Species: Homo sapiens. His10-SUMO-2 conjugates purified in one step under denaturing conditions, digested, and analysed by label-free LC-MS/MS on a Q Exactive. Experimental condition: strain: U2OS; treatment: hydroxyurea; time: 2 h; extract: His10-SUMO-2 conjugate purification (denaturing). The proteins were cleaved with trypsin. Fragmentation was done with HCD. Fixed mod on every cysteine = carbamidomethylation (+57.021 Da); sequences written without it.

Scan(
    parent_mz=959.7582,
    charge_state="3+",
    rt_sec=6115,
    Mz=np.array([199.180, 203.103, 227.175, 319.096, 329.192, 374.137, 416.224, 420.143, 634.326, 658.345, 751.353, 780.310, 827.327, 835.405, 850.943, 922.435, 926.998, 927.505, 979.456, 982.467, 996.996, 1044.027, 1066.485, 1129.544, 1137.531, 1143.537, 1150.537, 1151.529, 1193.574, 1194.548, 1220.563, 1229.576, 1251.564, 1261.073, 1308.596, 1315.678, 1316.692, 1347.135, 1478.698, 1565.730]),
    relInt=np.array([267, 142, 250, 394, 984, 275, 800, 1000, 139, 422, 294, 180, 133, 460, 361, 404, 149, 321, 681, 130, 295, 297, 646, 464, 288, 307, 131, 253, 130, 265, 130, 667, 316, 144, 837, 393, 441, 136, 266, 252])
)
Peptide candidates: {"(+42.01)-M(+15.99)ETPFYGDEALSGLGGGASGSGGSFASPGR": "99%"}
PTMs: acetylation on the N-terminus and oxidation on M1
Monoisotopic mass: 2876.2559 Da
Mass error: -1.1 ppm
Matched intensity: 60%
From protein: Transcription factor JunD (JUND, P17535)
Organism: Homo sapiens
Stretches of unproven order: M1-E2, P4-Y6, G7-L11, G13-L14, G22-S24, F25-A26, P28-R30
Explained peaks: 319.10 = b2; 329.19 = y3; 416.22 = y4; 420.14 = b3; 634.33 = y6; 827.33 = b6; 835.41 = y9; 922.44 = y10; 979.46 = y11; 1066.49 = y12; 1137.53 = y13; 1194.55 = y14; 1220.56 = y27-H2O^2; 1229.58 = y27^2; 1251.56 = y15; 1308.60 = y16; 1478.70 = y18; 1565.73 = y19